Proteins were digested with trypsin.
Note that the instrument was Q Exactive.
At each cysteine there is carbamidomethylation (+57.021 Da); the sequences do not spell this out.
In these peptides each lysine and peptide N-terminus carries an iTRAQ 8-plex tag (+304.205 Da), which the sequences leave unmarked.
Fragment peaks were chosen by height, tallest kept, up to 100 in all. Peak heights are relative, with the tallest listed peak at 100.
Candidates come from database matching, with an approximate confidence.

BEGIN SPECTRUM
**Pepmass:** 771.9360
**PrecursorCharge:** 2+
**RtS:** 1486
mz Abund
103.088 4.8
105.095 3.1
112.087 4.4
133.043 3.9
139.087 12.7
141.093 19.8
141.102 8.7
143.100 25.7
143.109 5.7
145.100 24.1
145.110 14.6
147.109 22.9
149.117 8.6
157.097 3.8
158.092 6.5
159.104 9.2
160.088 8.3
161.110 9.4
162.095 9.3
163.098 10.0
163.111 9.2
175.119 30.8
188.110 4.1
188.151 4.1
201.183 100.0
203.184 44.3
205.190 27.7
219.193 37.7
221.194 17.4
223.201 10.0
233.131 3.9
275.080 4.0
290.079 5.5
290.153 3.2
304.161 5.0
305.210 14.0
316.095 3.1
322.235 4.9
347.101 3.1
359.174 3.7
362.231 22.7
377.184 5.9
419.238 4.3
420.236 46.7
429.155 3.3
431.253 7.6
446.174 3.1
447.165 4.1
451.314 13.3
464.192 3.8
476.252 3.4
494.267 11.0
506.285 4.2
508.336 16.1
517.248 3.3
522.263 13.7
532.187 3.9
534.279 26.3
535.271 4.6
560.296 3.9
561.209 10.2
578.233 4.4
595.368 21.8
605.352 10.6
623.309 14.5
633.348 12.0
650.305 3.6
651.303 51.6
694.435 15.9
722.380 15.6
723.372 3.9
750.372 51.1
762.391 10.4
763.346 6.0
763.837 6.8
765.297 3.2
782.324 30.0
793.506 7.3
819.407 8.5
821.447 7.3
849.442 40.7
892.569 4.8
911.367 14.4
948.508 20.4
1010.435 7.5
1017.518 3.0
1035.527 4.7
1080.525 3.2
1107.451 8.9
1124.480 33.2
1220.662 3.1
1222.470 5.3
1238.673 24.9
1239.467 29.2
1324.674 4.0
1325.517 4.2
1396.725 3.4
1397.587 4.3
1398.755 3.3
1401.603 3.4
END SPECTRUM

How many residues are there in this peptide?
Number of residues: 9.

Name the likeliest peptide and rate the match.
GCEVVVSGK (confident, 99%)

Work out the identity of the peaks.
451.314 y1, 508.336 y2, 595.368 y3, 694.435 y4, 793.506 y5, 892.569 y6, 362.231 b1, 522.263 b2, 651.303 b3, 750.372 b4, 849.442 b5, 948.508 b6, 1035.527 b7, 1017.518 b7-H2O, 494.267 a2, 623.309 a3, 722.380 a4, 821.447 a5, 133.043 immonium C(cam), 305.210 cleaved tag
Looks chimeric with: DNVEGFNCER (2+), giving 175.119 y1, 304.161 y2, 464.192 y3, 534.279 b2, 578.233 y4, 633.348 b3, 762.391 b4, 782.324 y6, 819.407 b5, 911.367 y7, 1010.435 y8, 1080.525 b7